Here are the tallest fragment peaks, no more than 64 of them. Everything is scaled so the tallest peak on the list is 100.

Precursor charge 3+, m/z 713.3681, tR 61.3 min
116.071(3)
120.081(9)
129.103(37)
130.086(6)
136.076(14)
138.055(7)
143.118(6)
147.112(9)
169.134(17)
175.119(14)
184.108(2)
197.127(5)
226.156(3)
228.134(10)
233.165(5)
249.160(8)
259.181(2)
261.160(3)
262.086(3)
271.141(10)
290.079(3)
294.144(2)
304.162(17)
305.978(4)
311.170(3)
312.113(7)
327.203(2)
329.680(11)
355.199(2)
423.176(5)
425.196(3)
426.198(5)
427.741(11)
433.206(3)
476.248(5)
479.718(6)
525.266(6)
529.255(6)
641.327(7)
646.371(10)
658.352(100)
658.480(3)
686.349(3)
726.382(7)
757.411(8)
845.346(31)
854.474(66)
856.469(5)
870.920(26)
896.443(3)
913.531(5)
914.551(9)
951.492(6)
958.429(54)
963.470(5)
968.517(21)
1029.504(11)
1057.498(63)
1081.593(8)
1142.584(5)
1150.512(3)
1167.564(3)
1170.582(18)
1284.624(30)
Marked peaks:
- y1 +R, 175.119
- y2 +E, 304.162
- y3 +E, 433.206
- y5 +PK, 658.352
- y5++, 329.680
- y7 +PV, 854.474
- y7++, 427.741
- y8 +N, 968.517
- y9 +L, 1081.593
- b6, 845.346
- b6++, 423.176
- b7 +L, 958.429
- b7++, 479.718
- b8 +V, 1057.498
- b8++, 529.255
- b9 +L, 1170.582
- b10 +N, 1284.624
- y5-NH3, 641.327
- y8-NH3, 951.492
- y8-NH3++, 476.248
- a8, 1029.504
- a9, 1142.584
- int. PV-CO, 169.134
- int. PV, 197.127
- int. PK, 226.156
- int. LN, 228.134
- int. NPV, 311.170
- int. VLN, 327.203
- int. PKE, 355.199
Candidate: [+42.0106]-MQEREELVLNPVPKEER 99%
Mods: acetylation on the N-terminus | Molecular formula: C91H152N26O31S | Calculated mass: 2137.0838 Da | Error: -0.6 ppm | Share of listed intensity explained: 69% | Bonds covered: 9 of 16 | Organism: Clostridioides difficile | Precursor neutral mass: 2137.082 Da | Stretches of unproven order: M1-E6, P11-V12, P13-K14

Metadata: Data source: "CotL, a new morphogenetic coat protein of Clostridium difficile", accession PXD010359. organism=Clostridioides difficile 630. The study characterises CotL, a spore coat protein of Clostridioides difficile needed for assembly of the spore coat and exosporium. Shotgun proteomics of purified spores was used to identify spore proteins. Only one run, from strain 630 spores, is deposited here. Sample conditions: strain: 630; material: spores; extract: total spore proteins, urea 8 M. Cleaved with trypsin. Note that the data were acquired on Q Exactive HF with HCD fragmentation.